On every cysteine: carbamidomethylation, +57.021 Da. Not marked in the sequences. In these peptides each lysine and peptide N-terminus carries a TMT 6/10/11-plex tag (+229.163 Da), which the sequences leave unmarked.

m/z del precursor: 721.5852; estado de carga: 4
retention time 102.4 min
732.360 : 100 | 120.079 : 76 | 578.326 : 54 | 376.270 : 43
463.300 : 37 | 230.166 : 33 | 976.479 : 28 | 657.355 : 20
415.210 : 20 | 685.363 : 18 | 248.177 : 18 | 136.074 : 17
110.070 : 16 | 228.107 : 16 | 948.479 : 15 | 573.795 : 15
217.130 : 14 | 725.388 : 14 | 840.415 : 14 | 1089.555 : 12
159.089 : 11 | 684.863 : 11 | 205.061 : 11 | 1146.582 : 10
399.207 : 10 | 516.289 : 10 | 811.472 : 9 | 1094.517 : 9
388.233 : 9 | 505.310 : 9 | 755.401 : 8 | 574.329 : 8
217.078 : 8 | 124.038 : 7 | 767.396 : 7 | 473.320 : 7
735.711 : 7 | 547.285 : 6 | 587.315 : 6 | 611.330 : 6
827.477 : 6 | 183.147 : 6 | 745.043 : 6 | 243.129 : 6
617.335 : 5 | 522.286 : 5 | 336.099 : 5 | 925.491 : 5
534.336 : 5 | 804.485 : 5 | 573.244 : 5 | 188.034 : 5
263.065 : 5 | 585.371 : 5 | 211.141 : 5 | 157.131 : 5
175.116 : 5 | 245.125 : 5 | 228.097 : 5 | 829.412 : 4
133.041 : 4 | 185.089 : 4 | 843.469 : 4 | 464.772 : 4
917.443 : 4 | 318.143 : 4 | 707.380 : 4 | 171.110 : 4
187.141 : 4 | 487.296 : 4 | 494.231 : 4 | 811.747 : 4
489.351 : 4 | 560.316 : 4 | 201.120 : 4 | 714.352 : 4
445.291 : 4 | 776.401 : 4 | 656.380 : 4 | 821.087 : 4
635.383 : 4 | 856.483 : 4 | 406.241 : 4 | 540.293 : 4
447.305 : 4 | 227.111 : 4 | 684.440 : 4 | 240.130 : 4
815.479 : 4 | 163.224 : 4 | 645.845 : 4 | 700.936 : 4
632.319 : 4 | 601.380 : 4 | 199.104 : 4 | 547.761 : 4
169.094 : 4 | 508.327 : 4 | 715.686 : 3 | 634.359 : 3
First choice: TGQTDPFLGMM(+15.99)MGLGGGM(+15.99)DFDSK (0.25); else TGQTDPFLGM(+15.99)MMGLGGGM(+15.99)DFDSK (0.20); else TGQTDPFLGMMM(+15.99)GLGGGM(+15.99)DFDSK (0.20); else TGQTDPFLGMM(+15.99)M(+15.99)GLGGGMDFDSK (0.10)
Positional isomers that this scan does not fully resolve.
Observed mass: 2882.312 Da
Matched peaks (top candidate):
imm(F): 120.079
internal LG: 171.110
internal GM(+15.99): 205.061
internal TD: 217.078
internal PF-28: 217.130
cleaved tag: 230.166
internal PF: 245.125
internal M(+15.99)D: 263.065
internal GMM(+15.99): 336.099
y1: 376.270
b2: 388.233
y2-18: 445.291
y2: 463.300
y6^2+: 494.231
b3: 516.289
y3-18: 560.316
y3: 578.326
b4: 617.335
y4-18: 707.380
b5-18: 714.352
y4: 725.388
b5: 732.360
b6: 829.412
y5: 840.415
a7: 948.479
b7: 976.479
b8: 1089.555
y9-64: 1094.517
b9: 1146.582

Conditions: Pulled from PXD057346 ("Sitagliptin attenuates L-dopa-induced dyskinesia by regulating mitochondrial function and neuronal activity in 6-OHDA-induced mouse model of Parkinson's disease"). Species sampled: Mus musculus. The sample: run type: fraction series; material: striatum; mixed conditions: vehicle + L-dopa and sitagliptin + L-dopa; fraction: fraction 07. Protease for the digest: trypsin. Acquisition: HCD on Orbitrap Exploris 240.